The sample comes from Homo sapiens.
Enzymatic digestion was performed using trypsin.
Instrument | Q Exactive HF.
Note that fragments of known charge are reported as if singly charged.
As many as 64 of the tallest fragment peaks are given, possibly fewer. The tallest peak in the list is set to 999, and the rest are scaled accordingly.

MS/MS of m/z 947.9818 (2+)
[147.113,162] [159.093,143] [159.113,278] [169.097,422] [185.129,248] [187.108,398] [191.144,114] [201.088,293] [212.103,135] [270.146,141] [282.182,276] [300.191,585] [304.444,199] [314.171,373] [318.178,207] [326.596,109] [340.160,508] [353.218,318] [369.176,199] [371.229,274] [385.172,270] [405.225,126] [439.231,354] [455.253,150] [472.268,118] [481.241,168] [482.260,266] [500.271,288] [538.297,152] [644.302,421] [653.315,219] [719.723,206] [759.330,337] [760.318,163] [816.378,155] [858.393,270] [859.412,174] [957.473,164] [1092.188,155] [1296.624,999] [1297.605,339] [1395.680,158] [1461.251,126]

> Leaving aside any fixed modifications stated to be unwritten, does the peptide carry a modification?
No, there is none to report.

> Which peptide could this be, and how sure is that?
SVLAEVPNQVVDYYNGK - 99%

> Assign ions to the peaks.
mz,ion
147.11,y1
159.11,a2
169.10,b2-H2O
185.13,LA internal
187.11,b2
201.09,AE internal
212.10,PN internal
282.18,b3-H2O
300.19,b3
314.17,LAE internal
318.18,y3
340.16,PNQ internal
353.22,b4-H2O
371.23,b4
439.23,VPNQ internal
481.24,y4
482.26,b5-H2O
500.27,b5
538.30,PNQVV internal
644.30,y5
759.33,y6
858.39,y7
957.47,y8
1296.62,y11
1395.68,y12

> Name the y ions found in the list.
y1, y3, y4, y5, y6, y7, y8, y11 and y12.

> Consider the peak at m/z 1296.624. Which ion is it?
The peak at m/z 1296.624 belongs to y11, i.e. the last 11 residues (PNQVVDYYNGK), charge 1+.

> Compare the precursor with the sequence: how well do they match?
The deviation from the calculated m/z of 947.9809 is +1.0 ppm.

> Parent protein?
Copine-4 (CPNE4, Q96A23), residues 522 to 538.